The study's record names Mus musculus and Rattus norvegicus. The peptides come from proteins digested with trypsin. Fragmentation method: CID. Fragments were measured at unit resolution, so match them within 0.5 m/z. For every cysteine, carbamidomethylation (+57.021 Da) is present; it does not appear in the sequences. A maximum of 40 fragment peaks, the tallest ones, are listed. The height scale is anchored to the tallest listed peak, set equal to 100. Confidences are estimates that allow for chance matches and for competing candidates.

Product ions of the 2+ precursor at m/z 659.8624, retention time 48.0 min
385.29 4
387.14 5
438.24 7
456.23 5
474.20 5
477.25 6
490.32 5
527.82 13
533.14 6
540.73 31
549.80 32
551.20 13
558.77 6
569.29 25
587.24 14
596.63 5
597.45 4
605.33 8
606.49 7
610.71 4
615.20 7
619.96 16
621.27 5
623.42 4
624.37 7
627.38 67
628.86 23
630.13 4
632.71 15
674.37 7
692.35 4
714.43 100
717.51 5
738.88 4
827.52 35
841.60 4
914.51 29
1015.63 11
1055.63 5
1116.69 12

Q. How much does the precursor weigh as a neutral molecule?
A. 1317.710 Da. Working: subtract the proton mass 1.00728 from the m/z, then multiply by 2.

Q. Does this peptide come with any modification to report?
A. Negative.

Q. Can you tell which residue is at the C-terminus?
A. That is arginine (R).

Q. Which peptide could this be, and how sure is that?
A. TTTTSLSPELIR
Confidence: 99%

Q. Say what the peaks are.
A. y6 = 714.43, y5 = 627.38, y7 = 827.52, y10-H2O++ = 549.80, y8 = 914.51, b6-H2O = 587.24, y10 = 1116.69, y9 = 1015.63, b6 = 605.33, b7-H2O = 674.37, y10++ = 558.77, b4-H2O = 387.14, b5-H2O = 474.20, b7 = 692.35

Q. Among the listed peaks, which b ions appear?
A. b6 and b7.

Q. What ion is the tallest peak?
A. The peak at m/z 714.43 is assigned to y6, which represents the last 6 residues (SPELIR), charge 1+.